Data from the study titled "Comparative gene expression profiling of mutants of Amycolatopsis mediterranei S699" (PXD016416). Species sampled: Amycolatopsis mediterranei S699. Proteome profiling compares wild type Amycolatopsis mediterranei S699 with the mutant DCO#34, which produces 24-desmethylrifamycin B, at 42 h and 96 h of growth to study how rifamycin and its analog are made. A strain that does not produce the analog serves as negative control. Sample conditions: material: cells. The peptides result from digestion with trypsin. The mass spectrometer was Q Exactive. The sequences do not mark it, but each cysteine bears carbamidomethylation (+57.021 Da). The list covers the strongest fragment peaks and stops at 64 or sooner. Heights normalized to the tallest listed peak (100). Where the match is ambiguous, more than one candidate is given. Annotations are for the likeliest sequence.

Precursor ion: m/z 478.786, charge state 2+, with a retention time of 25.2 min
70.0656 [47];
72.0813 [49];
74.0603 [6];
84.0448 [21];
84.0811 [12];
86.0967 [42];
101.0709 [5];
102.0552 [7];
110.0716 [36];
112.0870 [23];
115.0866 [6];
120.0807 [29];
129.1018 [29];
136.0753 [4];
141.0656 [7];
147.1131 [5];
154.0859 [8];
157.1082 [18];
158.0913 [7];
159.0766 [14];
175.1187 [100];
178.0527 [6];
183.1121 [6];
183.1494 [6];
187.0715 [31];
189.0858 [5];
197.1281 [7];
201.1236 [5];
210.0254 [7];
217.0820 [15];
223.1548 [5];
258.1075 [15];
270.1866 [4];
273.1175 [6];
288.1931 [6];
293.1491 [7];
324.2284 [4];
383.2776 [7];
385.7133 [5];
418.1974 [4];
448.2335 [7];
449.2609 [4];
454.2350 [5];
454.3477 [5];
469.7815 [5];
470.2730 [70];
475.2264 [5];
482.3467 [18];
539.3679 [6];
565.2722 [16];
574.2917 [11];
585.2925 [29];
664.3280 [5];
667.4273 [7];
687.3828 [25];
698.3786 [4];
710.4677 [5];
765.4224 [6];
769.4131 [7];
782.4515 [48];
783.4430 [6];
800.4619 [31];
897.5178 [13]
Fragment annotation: y1 at 175.12; precursor-NH3^2 at 470.27; imm V at 72.08; b7 at 782.45; imm L/I at 86.10; y7 at 800.46; y6 at 687.38; imm R-NH3 at 112.09; imm Q-NH3 at 84.04; y1-H2O at 157.11; b4 at 482.35; y5 at 574.29; b3 at 383.28; y1-NH3 at 158.09; b6 at 667.43; y2-NH3 at 273.12; y7-NH3 at 783.44; b7-NH3 at 765.42; b5 at 539.37; precursor-H2O^2 at 469.78; imm Q at 101.07; a4 at 454.35; y4 at 475.23; y3 at 418.20; b5^2 at 270.19
ID: RIIVGQDR [0.99]
Modified residues: none
Monoisotopic mass: 955.5563 Da
Species: Amycolatopsis mediterranei
Precursor neutral mass: 955.557 Da
Stretches of unproven order: none